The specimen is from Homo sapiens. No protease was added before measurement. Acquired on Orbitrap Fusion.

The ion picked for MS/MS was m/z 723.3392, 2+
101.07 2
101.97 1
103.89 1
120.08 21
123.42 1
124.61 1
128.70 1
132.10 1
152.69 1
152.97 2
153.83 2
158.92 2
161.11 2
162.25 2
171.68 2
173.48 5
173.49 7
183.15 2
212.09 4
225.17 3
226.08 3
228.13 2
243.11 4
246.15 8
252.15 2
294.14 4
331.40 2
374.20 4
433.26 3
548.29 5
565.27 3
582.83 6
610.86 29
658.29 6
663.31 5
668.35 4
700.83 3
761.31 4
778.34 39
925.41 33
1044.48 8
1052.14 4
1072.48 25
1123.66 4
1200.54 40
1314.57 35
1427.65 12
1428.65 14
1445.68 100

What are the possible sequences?
RIYDDDFFQNL, probability 99%

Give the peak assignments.
1445.68 precursor+ | 1200.54 b9+ | 778.34 b6+ | 1314.57 b10+ | 925.41 b7+ | 1072.48 b8+ | 120.08 Imm-F | 246.15 y2+ | 1044.48 a8+ | 663.31 b5+ | 548.29 b4+ | 761.31 b6-NH3+ | 668.35 y5+ | 374.20 y3+ | 243.11 int. QN | 433.26 b3+ | 228.13 y2-H2O+ | 101.07 Imm-Q | 132.10 y1+

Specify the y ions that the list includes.
y1, y2, y3 and y5.

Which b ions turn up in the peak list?
b3, b4, b5, b6, b7, b8, b9 and b10.

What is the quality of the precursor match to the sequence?
A theoretical m/z of 723.3384 puts the error at +1.1 ppm.

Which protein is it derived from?
Ubiquitin-like modifier-activating enzyme 1 (UBA1, P22314), residues 558 to 568.